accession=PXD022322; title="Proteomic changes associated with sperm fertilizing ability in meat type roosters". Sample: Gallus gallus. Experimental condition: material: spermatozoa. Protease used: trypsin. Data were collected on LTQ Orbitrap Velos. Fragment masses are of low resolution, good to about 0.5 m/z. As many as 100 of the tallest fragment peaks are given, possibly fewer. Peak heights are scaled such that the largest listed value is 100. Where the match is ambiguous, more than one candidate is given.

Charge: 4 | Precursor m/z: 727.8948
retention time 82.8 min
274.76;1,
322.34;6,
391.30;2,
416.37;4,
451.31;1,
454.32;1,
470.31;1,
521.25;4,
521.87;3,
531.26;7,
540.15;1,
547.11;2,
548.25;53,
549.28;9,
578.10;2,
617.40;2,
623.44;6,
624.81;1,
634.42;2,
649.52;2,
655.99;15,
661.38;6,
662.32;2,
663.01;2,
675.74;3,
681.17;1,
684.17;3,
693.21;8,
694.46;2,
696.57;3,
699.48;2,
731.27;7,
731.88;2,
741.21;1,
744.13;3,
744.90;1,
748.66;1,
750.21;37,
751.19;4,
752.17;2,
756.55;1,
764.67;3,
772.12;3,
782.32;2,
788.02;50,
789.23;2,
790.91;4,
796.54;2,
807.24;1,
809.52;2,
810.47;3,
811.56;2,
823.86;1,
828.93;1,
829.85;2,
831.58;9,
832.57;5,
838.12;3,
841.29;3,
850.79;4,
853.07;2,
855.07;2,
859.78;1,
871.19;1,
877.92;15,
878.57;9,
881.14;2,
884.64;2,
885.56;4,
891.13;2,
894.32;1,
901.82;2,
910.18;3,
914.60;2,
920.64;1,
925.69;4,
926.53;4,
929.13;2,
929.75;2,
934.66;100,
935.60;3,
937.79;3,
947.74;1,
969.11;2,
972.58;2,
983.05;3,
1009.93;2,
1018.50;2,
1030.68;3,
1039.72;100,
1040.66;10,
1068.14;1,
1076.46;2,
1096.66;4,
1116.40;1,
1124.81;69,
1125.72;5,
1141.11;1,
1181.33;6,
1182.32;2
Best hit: KVEQLIAGDGSLNHEYLPILGLPEFR (confidence 98%)
Mods: none
Elemental formula: C133H210N34O39
Calculated mass: 2907.5494 Da
Precursor error: +0.2 ppm
Share of listed intensity explained: 62%
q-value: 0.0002
Residues the ladder does not order: K1-Y16, L20-G21, P23-E24, F25-R26
Matched peaks: 322.34 y2, 548.25 y4, 661.38 y5, 831.58 y7, 877.92 b16++, 934.66 b17++, 983.05 b18++, 655.99 b18+++, 1039.72 b19++, 1124.81 b21++, 750.21 b21+++, 1181.33 b22++, 549.28 y4 13C, 662.32 y5 13C, 832.57 y7 13C